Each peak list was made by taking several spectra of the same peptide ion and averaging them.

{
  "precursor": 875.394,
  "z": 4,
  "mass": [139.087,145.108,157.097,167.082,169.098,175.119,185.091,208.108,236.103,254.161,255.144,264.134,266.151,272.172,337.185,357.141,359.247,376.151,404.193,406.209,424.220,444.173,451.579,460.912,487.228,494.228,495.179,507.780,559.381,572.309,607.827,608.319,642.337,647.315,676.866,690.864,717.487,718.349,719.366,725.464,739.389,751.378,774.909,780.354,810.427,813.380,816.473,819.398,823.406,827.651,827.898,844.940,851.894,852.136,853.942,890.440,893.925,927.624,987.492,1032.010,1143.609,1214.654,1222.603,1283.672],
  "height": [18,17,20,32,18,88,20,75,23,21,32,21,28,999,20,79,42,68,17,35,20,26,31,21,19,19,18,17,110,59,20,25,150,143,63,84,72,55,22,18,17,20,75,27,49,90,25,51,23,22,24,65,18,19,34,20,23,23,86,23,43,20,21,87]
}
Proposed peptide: [iTRAQ4plex]-AAK[iTRAQ4plex]PC[Carbamidomethyl]PTEAS[Phospho]PPAASPSGDSS[Phospho]PPATAPYDPR (about even, 60%); alternatively [iTRAQ4plex]-AAK[iTRAQ4plex]PC[Carbamidomethyl]PTEAS[Phospho]PPAASPSGDS[Phospho]SPPATAPYDPR (less likely, 20%); alternatively [iTRAQ4plex]-AAK[iTRAQ4plex]PC[Carbamidomethyl]PTEAS[Phospho]PPAAS[Phospho]PSGDSSPPATAPYDPR (less likely, 15%)
Localization is not certain.
Organism: Mus musculus
Ion assignments (best match):
175.119	y1
272.172	y2
647.315	y5
718.349	y6
819.398	y7
890.440	y8
987.492	y9
559.381	b3
816.473	b5
1143.609	b8
572.309	b8(2+)
1214.654	b9
607.827	b9(2+)
254.161	y2-H2O
255.144	y2-NH3
1283.672	b10-H3PO4
642.337	b10-H3PO4(2+)
690.864	b11-H3PO4(2+)
739.389	b12-H3PO4(2+)
774.909	b13-H3PO4(2+)
810.427	b14-H3PO4(2+)
853.942	b15-H3PO4(2+)
893.925	b15-H2O(2+)
1032.010	b19-H3PO4(2+)
157.097	internal SP-CO
167.082	internal SP-H2O
169.098	internal PA
185.091	internal SP
266.151	internal PPA
337.185	internal PPAA
357.141	internal PSGD
376.151	internal PYD
424.220	internal PPAAS
444.173	internal PSGDS
145.108	cleaved tag
608.319	b9(2+) isotope

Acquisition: organism=Mus musculus. Which fragmentation method? HCD.